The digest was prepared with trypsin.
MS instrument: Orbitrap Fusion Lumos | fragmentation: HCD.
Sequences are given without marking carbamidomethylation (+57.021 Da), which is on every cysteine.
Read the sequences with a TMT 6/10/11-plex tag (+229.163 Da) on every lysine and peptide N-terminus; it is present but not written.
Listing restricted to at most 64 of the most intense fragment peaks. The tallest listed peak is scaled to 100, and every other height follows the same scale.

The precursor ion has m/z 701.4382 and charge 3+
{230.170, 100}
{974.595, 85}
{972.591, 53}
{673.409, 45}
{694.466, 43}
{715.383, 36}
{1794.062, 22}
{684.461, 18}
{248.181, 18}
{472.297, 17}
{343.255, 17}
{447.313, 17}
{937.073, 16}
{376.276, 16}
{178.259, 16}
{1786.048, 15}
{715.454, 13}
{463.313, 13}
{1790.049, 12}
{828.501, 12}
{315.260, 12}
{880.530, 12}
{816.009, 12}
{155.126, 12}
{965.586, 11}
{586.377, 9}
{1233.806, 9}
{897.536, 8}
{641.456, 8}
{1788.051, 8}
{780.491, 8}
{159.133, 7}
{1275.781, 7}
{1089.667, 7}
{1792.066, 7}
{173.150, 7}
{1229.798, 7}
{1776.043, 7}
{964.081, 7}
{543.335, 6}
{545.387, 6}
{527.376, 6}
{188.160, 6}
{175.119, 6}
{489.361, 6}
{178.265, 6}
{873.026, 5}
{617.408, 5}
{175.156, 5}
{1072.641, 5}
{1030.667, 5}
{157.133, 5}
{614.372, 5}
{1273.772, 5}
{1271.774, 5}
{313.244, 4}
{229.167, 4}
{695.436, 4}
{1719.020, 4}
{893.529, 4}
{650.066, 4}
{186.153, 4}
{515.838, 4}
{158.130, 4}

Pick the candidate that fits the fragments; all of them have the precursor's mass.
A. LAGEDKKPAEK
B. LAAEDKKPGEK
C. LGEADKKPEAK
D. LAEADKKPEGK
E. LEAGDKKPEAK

E, that is, LEAGDKKPEAK.

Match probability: 0.99
Annotation: y1 (376.28) | y2 (447.31) | y4 (673.41) | y5 (1030.67) | y5 2+ (515.84) | y6 2+ (694.47) | y8 2+ (780.49) | y9 2+ (816.01) | y10 2+ (880.53) | b1 (343.26) | b2 (472.30) | b3 (543.34) | b5 (715.38) | b6 (1072.64) | b7 2+ (715.45) | b9 2+ (828.50) | a1 (315.26) | p-H2O 3+ (695.44) | whole tag (230.17)